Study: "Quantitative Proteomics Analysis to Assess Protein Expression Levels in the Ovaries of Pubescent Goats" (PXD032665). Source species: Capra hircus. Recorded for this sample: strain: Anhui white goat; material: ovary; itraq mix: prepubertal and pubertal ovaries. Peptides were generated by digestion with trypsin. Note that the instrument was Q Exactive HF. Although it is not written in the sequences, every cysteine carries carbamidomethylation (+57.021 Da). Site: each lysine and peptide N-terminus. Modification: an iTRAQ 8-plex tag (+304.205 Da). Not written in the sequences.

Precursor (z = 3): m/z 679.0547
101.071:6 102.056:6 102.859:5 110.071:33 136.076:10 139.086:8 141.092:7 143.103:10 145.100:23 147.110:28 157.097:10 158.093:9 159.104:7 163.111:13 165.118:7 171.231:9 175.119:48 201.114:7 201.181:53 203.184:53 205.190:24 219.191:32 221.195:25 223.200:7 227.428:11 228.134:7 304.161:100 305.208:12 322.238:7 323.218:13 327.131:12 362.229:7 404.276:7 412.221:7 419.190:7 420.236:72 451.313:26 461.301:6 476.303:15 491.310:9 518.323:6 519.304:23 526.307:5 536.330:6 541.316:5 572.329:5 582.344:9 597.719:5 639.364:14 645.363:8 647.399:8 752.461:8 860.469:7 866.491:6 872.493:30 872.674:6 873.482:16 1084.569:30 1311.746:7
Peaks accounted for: 175.119 -> y1 +R, 304.161 -> y2 +E, 419.190 -> y3 +D, 645.363 -> y5 +LL, 872.493 -> y7 +NI, 1084.569 -> y9 +PD, 420.236 -> b1 +D, 519.304 -> b2 +V, 476.303 -> b3 2+ +K, 582.344 -> b5 2+ +PD, 639.364 -> b6 2+ +N, 752.461 -> b8 2+ +IL, 158.093 -> y1-NH3, 491.310 -> a2, 327.131 -> int. PDN, 102.056 -> imm E
Best candidate: DVKPDNILLDER
Confidence: very high, 99%
Not ruled out: none found
Monoisotopic mass: 2034.1571 Da
Precursor error: -7.3 ppm
Matched intensity: 41%
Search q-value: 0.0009
Precursor neutral mass: 2034.142 Da